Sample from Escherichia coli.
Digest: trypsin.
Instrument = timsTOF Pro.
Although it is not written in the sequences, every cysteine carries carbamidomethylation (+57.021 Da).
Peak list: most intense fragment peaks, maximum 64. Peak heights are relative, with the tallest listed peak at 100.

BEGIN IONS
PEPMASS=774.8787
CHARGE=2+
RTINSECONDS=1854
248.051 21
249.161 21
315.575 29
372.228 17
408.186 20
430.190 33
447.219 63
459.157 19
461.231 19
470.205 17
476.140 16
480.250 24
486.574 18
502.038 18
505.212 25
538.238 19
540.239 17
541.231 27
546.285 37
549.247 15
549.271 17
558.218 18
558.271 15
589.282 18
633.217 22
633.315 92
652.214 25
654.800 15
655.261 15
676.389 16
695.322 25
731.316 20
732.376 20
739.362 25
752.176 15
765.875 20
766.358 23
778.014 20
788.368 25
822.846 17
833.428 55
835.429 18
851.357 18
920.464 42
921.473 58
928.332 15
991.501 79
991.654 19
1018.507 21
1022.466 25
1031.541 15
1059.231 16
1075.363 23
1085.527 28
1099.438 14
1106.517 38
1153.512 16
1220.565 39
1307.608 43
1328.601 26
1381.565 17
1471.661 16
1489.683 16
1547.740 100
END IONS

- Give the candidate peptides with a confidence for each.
  AAVSNDASTVSVQDGK - 99%

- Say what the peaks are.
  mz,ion
447.219,y4+
546.285,y5+
633.315,y6+
732.376,y7+
833.428,y8+
920.464,y9+
991.501,y10+
1106.517,y11+
1220.565,y12+
1307.608,y13+
739.362,y15++
430.190,y4-NH3+
695.322,y14-NH3++
540.239,b6-H2O+
541.231,b6-NH3+
1085.527,b12-NH3+
1328.601,b14-NH3+
765.875,prec-H2O++
766.358,prec-NH3++